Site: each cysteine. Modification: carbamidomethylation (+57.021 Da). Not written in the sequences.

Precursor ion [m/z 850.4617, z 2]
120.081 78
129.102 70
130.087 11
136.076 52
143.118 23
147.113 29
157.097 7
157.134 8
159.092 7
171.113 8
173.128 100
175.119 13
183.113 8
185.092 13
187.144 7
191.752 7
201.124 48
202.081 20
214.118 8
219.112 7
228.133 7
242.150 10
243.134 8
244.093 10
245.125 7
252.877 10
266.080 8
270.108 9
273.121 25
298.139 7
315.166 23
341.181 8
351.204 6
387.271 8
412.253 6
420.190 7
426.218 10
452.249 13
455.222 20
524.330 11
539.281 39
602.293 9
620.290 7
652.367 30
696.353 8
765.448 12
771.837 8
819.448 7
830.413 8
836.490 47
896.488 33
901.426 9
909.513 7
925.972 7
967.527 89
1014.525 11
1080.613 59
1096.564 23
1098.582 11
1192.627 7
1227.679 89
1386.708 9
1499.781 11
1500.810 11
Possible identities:
- TVNSAFLMALLSTGFK (prob. 99%)
Monoisotopic mass: 1698.9015 Da | Precursor mass error: +4.3 ppm | Explained intensity: 67% | Backbone bonds with an ion: 12 of 15 | From protein: Carbamoyl-phosphate synthase (glutamine-hydrolyzing) (NEMVEDRAFT_v1g163805, A7RXC8) | Protein positions: 342-357 | Species: Nematostella vectensis | Observed mass: 1698.909 Da
What each peak is:
| m/z | ion |
|---|---|
| 147.113 | y1 |
| 351.204 | y3 |
| 452.249 | y4 |
| 539.281 | y5 |
| 652.367 | y6 |
| 765.448 | y7 |
| 836.490 | y8 |
| 967.527 | y9 |
| 1080.613 | y10 |
| 1227.679 | y11 |
| 1499.781 | y14 |
| 201.124 | b2 |
| 315.166 | b3 |
| 129.102 | y1-H2O |
| 130.087 | y1-NH3 |
| 183.113 | b2-H2O |
| 298.139 | b3-NH3 |
| 455.222 | b5-H2O |
| 602.293 | b6-H2O |
| 173.128 | a2 |
| 202.081 | internal NS |
| 214.118 | internal VN |
| 219.112 | internal AF |
| 273.121 | internal NSA |
| 420.190 | internal NSAF |
| 120.081 | imm. F |

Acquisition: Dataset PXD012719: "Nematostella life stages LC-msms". The specimen is from Nematostella vectensis. The protease here was trypsin. Instrument: Q Exactive. The peak lists were processed by MaxQuant, which moves fragments of known charge to their 1+ m/z.